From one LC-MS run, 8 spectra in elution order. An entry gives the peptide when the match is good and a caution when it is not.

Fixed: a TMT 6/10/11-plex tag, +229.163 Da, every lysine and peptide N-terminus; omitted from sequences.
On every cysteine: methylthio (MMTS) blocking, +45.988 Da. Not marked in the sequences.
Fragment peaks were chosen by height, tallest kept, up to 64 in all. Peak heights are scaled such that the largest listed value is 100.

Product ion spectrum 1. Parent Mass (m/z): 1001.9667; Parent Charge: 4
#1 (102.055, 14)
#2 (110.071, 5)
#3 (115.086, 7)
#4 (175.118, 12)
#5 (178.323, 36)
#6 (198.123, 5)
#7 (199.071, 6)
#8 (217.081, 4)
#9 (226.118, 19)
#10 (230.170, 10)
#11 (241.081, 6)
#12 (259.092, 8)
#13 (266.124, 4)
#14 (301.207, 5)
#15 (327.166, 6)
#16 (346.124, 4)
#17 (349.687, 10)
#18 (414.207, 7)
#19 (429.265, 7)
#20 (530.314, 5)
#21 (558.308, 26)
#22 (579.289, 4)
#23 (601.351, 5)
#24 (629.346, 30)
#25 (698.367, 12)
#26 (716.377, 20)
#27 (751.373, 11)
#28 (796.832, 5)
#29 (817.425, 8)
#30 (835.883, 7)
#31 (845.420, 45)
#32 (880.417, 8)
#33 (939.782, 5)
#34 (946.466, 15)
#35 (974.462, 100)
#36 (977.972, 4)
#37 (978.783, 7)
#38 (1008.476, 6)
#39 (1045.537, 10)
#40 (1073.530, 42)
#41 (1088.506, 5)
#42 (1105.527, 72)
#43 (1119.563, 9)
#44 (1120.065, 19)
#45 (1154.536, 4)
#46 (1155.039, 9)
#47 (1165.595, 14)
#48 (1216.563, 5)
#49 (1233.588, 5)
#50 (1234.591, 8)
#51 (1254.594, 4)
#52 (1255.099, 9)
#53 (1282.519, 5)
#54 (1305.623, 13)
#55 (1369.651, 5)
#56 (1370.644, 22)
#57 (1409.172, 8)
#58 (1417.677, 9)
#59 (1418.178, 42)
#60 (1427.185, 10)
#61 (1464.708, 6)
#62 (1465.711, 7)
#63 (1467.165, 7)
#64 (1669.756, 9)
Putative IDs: {"AGAEASEEVPQTSLSSARPGT[+79.9663]PSDHQPQEATQFER": "40%", "AGAEASEEVPQTSLSS[+79.9663]ARPGTPSDHQPQEATQFER": "25%", "AGAEASEEVPQTSLS[+79.9663]SARPGTPSDHQPQEATQFER": "25%", "AGAEASEEVPQTS[+79.9663]LSSARPGTPSDHQPQEATQFER": "5%"}
The peaks do not settle the modification site.
From protein: GRB10-interacting GYF protein 2 (Gigyf2, Q6Y7W8); Location: 363-397; Neutral mass: 4003.838 Da
Assigned peaks under the best match:
ion	m/z
y1	175.118
y3++	226.118
y4	579.289
y6	751.373
y7	880.417
y8	1008.476
y9	1105.527
y10	1233.588
y11	1370.644
y14	1669.756
b1	301.207
b3	429.265
b4	558.308
b5	629.346
b6	716.377
b7	845.420
b8	974.462
b9	1073.530
y9-NH3	1088.506
y21-H3PO4++	1154.536
y23-H3PO4++	1254.594
y26-H3PO4++	1417.677
b6-H2O	698.367
b21-H3PO4++	1119.563
a4	530.314
a5	601.351
a7	817.425
a8	946.466
a9	1045.537
internal SE-H2O	199.071
internal SE	217.081
internal EE-H2O	241.081
internal EE	259.092
internal HQ	266.124
internal PQT	327.166
internal SEE	346.124
imm. E	102.055
imm. H	110.071
tag ion	230.170
b21-H3PO4++ 13C	1120.065
y21-H3PO4++ 13C	1155.039
y10 13C	1234.591
y23-H3PO4++ 13C	1255.099

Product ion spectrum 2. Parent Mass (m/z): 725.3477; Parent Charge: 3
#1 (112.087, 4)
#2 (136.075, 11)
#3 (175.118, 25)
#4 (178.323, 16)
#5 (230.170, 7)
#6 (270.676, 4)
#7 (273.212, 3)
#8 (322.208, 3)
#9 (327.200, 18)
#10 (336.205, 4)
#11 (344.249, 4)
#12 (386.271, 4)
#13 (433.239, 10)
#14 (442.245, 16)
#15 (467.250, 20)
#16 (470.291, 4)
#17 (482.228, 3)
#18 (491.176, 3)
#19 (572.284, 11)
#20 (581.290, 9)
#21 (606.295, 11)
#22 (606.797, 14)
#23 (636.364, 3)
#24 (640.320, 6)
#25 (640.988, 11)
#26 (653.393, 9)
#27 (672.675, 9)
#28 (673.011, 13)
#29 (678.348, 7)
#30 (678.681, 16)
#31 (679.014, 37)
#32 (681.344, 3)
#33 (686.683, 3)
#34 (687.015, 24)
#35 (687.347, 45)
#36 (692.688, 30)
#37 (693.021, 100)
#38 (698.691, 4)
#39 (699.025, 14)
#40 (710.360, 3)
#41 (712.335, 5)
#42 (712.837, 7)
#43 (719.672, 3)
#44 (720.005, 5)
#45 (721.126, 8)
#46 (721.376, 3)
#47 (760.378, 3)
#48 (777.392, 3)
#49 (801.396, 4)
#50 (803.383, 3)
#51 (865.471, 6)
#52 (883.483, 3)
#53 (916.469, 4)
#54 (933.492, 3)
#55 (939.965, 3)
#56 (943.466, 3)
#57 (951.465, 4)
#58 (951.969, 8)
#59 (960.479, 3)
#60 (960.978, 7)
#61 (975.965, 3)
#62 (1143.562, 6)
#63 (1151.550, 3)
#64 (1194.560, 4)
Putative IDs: {"RTPS[+79.9663]PDYDLYYYRR": "85%"}
Modified residues: phosphorylation on S4; Monoisotopic mass: 2173.0197 Da; Precursor mass error: +0.7 ppm; From protein: Titin (Ttn, A2ASS6); Location: 33858-33871; Neutral mass: 2173.021 Da; Stretches of unproven order: T2-S4, P5-D6, Y7-D8, L9-R13
Assigned peaks:
ion	m/z
y1	175.118
y6	933.492
y6++	467.250
y8++	606.295
y10++	712.335
b1	386.271
b6++	482.228
y4-NH3	640.320
y5-NH3	803.383
y6-NH3	916.469
y8-NH3	1194.560
b2-NH3	470.291
b4-H3PO4	653.393
b4-H3PO4++	327.200
b6-H3PO4	865.471
b6-H3PO4++	433.239
b8-H3PO4	1143.562
b8-H3PO4++	572.284
b10-H3PO4++	710.360
b13-H3PO4++	951.465
prec-H3PO4+++	692.688
prec-NH3+++	719.672
internal PDYD	491.176
imm. R-NH3	112.087
imm. Y	136.075
tag ion	230.170
y8++ 13C	606.797
y10++ 13C	712.837
prec-NH3+++ 13C	720.005
b13-H3PO4++ 13C	951.969

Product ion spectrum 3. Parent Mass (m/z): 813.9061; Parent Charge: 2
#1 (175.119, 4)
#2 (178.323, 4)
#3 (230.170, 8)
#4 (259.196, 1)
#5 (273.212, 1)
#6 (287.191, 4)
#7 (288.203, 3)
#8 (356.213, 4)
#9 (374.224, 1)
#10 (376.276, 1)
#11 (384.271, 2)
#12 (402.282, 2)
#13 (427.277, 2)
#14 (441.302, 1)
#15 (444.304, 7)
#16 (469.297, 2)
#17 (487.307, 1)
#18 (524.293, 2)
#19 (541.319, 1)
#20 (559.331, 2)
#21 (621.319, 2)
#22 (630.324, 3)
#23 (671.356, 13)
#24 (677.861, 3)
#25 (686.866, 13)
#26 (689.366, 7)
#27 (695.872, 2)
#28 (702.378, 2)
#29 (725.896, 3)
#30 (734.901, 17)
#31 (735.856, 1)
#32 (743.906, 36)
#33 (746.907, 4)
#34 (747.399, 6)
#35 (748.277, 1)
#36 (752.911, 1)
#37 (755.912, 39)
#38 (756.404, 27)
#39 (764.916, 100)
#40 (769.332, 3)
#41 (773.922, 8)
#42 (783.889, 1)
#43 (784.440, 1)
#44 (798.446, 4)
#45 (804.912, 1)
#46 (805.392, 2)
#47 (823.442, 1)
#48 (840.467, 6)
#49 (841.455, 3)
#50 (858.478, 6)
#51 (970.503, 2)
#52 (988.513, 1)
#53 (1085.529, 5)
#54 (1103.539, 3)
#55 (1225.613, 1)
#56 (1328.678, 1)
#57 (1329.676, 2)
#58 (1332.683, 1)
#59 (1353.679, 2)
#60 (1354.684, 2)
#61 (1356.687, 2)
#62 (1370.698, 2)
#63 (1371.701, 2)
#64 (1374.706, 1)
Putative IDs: {"GSLS[+79.9663]DLGEDRLR": "99%"}
Modified residues: phosphorylation on S4; Monoisotopic mass: 1625.7977 Da; Precursor mass error: -0.0 ppm; From protein: Cardiomyopathy-associated protein 5 (Cmya5, Q70KF4); Location: 2206-2217; Neutral mass: 1625.798 Da; Stretches of unproven order: S4-D5, L6-E8
Assigned peaks:
ion	m/z
y1	175.119
y2	288.203
y3	444.304
y4	559.331
y7	858.478
b1	287.191
b2	374.224
b3	487.307
b5	769.332
y3-NH3	427.277
y4-H2O	541.319
y7-H2O	840.467
b2-H2O	356.213
b3-H2O	469.297
b5-H3PO4	671.356
b6-H3PO4	784.440
b7-H3PO4	841.455
b8-H3PO4	970.503
b9-H3PO4	1085.529
b10-H3PO4++	621.319
b11-H3PO4++	677.861
a1	259.196
prec-H3PO4++	764.916
prec-NH3++	805.392
tag ion	230.170

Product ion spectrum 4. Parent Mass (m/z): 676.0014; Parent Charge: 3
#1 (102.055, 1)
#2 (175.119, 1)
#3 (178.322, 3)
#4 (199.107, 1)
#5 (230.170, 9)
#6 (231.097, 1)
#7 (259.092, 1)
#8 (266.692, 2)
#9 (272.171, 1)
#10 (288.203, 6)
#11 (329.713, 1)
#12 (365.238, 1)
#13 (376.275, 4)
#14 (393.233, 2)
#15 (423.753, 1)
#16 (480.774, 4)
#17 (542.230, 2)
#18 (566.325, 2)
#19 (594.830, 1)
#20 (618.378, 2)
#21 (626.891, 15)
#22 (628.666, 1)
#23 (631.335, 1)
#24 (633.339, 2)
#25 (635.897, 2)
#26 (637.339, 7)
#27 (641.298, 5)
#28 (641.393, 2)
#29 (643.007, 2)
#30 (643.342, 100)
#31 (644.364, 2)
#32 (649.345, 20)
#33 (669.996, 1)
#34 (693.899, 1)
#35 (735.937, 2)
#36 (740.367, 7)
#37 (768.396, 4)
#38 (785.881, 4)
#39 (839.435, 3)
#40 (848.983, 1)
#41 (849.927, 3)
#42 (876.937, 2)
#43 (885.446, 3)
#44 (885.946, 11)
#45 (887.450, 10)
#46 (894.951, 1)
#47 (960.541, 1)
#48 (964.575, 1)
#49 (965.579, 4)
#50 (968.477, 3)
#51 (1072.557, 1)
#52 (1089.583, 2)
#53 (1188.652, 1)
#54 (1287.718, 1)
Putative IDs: {"YCVVVENSTGS[+79.9663]RK": "80%", "YCVVVENS[+79.9663]TGSRK": "10%", "YCVVVENST[+79.9663]GSRK": "5%"}
The peaks do not settle the modification site.
From protein: Titin (Ttn, A2ASS6); Location: 18678-18690; Neutral mass: 2024.982 Da
Assigned peaks under the best match:
ion	m/z
y1	376.275
y2++	266.692
b1	393.233
b2	542.230
b3	641.298
b4	740.367
b5	839.435
b6	968.477
y4-H3PO4++	329.713
y6-H3PO4++	423.753
y7-H3PO4	960.541
y7-H3PO4++	480.774
y8-H3PO4	1089.583
y9-H3PO4	1188.652
y9-H3PO4++	594.830
y10-H3PO4	1287.718
y10-H3PO4++	644.364
y11-H3PO4++	693.899
y12-H3PO4++	768.396
a1	365.238
prec-H3PO4+++	643.342
prec-H2O+++	669.996
imm. E	102.055
tag ion	230.170

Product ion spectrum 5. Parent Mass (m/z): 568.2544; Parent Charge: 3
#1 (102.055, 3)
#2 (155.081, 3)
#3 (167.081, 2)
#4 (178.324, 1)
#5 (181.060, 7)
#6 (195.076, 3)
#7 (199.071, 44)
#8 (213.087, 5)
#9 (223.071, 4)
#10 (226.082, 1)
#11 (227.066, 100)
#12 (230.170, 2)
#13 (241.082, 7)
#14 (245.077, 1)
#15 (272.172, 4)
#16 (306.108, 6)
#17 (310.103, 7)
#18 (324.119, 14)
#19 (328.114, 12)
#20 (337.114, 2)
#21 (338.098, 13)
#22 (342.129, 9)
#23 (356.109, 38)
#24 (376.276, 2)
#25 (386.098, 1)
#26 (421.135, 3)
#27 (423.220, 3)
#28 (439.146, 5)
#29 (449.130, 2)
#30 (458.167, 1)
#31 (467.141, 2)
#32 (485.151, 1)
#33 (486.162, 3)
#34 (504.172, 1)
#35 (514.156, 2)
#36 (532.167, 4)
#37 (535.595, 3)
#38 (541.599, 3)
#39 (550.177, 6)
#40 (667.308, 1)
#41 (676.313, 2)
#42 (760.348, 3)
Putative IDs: {"QLCRS[+79.9663]PCLEPR": "60%"}
Neutral mass: 1701.741 Da
Assigned peaks:
ion	m/z
y2	272.172
y6	760.348
b5-H3PO4++	423.220
b9-H3PO4++	667.308
prec-H3PO4+++	535.595
imm. E	102.055
tag ion	230.170

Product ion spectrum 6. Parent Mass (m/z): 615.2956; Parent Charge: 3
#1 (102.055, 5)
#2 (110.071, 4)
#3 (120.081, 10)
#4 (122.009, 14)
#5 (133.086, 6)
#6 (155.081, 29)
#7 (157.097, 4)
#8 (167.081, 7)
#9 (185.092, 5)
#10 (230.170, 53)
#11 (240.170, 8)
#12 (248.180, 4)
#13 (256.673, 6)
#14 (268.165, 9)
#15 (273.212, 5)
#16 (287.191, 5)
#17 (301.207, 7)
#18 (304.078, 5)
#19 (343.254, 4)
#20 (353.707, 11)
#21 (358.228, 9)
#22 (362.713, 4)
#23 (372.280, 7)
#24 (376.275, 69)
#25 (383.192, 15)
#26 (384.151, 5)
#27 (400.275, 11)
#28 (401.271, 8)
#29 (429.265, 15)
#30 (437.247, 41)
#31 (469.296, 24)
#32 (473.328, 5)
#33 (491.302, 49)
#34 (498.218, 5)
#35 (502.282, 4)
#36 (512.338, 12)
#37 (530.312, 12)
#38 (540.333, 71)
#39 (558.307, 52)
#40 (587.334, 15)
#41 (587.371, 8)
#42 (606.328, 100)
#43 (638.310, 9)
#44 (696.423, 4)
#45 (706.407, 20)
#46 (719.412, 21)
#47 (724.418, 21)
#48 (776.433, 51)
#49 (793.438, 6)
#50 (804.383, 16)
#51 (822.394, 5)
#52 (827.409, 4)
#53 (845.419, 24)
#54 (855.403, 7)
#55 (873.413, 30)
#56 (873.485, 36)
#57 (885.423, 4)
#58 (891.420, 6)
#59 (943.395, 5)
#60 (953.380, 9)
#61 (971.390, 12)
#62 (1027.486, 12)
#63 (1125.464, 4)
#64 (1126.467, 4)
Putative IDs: {"GLS[+79.9663]APSCPGLDDK": "99%"}
Modified residues: phosphorylation on S3; Monoisotopic mass: 1842.8663 Da; Precursor mass error: -0.7 ppm; From protein: Perilipin-1 (Plin1, Q8CGN5); Location: 458-470; Neutral mass: 1842.865 Da; Stretches of unproven order: S3-A4, P5-S6
Assigned peaks:
ion	m/z
y1	376.275
y2	491.302
y3	606.328
y4	719.412
y5	776.433
y6	873.485
y6++	437.247
b1	287.191
b2	400.275
b4	638.310
b6	822.394
b7	971.390
b9	1125.464
b3-H3PO4	469.296
b4-H3PO4	540.333
b6-H3PO4	724.418
b6-H2O	804.383
b7-H3PO4	873.413
b7-H2O	953.380
b9-H3PO4	1027.486
a2	372.280
a7	943.395
internal PG	155.081
internal PS-CO	157.097
internal PS-H2O	167.081
internal PS	185.092
internal PGL	268.165
internal CPG	304.078
internal PGLD	383.192
internal PGLDD	498.218
tag ion	230.170
b9 13C	1126.467

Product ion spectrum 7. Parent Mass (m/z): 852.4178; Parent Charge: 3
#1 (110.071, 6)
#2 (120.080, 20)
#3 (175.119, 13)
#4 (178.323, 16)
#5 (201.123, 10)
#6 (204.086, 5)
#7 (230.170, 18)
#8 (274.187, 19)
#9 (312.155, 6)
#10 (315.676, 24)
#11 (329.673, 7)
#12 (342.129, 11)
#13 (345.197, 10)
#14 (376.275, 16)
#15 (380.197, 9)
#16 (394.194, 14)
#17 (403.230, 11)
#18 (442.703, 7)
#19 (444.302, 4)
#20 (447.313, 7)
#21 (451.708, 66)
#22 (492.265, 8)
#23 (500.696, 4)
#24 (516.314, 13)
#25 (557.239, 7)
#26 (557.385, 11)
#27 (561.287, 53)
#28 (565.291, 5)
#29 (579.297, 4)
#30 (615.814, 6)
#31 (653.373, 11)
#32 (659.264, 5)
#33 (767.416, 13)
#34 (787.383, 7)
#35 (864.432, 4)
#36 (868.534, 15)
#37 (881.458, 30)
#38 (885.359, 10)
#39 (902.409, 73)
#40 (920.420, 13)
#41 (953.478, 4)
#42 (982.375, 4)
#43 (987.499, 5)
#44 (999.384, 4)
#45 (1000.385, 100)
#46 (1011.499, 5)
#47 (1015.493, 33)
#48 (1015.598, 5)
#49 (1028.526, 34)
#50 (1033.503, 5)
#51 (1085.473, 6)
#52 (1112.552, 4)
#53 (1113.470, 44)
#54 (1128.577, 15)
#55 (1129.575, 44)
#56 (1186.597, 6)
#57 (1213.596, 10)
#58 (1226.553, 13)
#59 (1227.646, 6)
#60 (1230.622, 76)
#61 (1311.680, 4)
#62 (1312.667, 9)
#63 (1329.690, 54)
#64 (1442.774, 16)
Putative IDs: {"DFS[+79.9663]PEDIIVTTFNNHIEVR": "99%"}
Modified residues: phosphorylation on S3; Monoisotopic mass: 2554.2308 Da; Precursor mass error: +0.3 ppm; From protein: Heat shock protein beta-7 (Hspb7, P35385); Location: 89-107; Neutral mass: 2554.232 Da; Stretches of unproven order: P4-E5
Assigned peaks:
ion	m/z
y1	175.119
y2	274.187
y3	403.230
y4	516.314
y5	653.373
y6	767.416
y7	881.458
y8	1028.526
y9	1129.575
y9++	565.291
y10	1230.622
y10++	615.814
y11	1329.690
y12	1442.774
b1	345.197
b2	492.265
b3	659.264
b5	885.359
b6	1000.385
b7	1113.470
b8	1226.553
y7-NH3	864.432
y8-NH3	1011.499
y9-NH3	1112.552
y10-NH3	1213.596
y11-H2O	1311.680
y11-NH3	1312.667
b3-H3PO4	561.287
b5-H3PO4	787.383
b6-H3PO4	902.409
b6-H2O	982.375
b7-H3PO4	1015.493
b8-H3PO4	1128.577
b9-H3PO4	1227.646
a7	1085.473
internal VT	201.123
internal PED	342.129
imm. H	110.071
imm. F	120.080
tag ion	230.170

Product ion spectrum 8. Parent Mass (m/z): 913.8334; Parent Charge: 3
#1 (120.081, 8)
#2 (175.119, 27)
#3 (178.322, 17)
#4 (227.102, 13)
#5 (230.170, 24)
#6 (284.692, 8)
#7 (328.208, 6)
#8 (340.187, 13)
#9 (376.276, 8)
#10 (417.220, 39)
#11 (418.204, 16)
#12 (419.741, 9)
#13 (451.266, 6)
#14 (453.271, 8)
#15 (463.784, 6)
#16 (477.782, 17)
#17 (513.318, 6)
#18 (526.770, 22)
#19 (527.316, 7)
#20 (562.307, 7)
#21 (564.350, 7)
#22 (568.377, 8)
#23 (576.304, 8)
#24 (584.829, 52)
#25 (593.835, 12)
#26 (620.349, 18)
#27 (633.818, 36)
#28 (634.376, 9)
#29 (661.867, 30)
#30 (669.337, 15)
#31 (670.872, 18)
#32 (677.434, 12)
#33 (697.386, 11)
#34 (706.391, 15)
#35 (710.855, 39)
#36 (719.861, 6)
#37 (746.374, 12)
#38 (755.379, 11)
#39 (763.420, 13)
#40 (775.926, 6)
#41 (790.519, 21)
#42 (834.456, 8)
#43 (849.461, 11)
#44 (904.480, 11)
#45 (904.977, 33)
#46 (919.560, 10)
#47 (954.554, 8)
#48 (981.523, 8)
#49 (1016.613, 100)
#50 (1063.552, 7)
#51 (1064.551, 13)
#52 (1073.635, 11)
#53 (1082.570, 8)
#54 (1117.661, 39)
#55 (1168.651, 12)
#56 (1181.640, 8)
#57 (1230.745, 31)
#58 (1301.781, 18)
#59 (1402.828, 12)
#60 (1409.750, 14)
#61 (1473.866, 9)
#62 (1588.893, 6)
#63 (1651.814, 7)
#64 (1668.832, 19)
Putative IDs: {"RLS[+79.9663]SLGEVDATALTPELLLYIR": "95%", "RLSS[+79.9663]LGEVDATALTPELLLYIR": "5%"}
The peaks do not settle the modification site.
Modified residues: phosphorylation on S3; Monoisotopic mass: 2738.4822 Da; Precursor mass error: -1.4 ppm; From protein: Sec1 family domain-containing protein 2 (Scfd2, Q8BTY8); Location: 196-217; Neutral mass: 2738.478 Da; Stretches of unproven order: R1-E7, Y20-I21
Assigned peaks under the best match:
ion	m/z
y1	175.119
y3	451.266
y4	564.350
y5	677.434
y6	790.519
y7	919.560
y8	1016.613
y9	1117.661
y10	1230.745
y11	1301.781
y12	1402.828
y13	1473.866
y14	1588.893
b7++	526.770
b8++	576.304
b9++	633.818
b10++	669.337
b11++	719.861
b12++	755.379
b3-H3PO4	568.377
b3-H3PO4++	284.692
b4-H3PO4++	328.208
b7-H3PO4	954.554
b7-H3PO4++	477.782
b8-H3PO4++	527.316
b9-H3PO4	1168.651
b9-H3PO4++	584.829
b10-H3PO4++	620.349
b11-H3PO4++	670.872
b11-H2O++	710.855
b12-H3PO4++	706.391
b12-H2O++	746.374
internal PE	227.102
internal PEL	340.187
internal PELL	453.271
tag ion	230.170

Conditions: Origin (species): Mus musculus. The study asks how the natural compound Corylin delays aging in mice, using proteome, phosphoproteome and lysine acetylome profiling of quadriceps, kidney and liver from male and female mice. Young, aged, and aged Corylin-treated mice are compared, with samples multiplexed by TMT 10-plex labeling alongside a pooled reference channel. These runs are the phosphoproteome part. Sample conditions: strain: C57BL/6J; material: quadriceps muscle; extract: TiO2 phosphopeptide enrichment (acetyl-lysine flow-through); sex: female; mixed groups: young, aged, aged + Corylin, pooled reference. Digest: trypsin. The peptides were measured on Orbitrap Fusion Lumos.